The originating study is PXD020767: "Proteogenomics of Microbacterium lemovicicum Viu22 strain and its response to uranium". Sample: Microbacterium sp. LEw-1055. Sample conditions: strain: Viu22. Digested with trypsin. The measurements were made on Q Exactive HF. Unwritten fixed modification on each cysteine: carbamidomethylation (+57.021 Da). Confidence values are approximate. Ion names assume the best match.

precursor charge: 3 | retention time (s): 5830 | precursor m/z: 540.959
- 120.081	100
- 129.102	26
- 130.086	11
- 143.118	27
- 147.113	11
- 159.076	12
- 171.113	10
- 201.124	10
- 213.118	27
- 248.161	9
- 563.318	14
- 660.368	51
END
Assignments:
147.113	y1 +K
248.161	y2 +T
563.318	y5 +PAF
660.368	y6 +P
159.076	b2 +TG
129.102	y1-H2O
130.086	y1-NH3
201.124	internal SI
120.081	F immonium
Shortlist:
#1 TGADVSIAFVPPAFTK: high, 90%
Modifications: none
Matched intensity: 79%
Source protein: Succinate--CoA ligase [ADP-forming] subunit alpha (sucD, A0A2T7W1D0)
Observed mass: 1619.855 Da
Order not shown by the fragments: T1-G2, A3-V10, P12-F14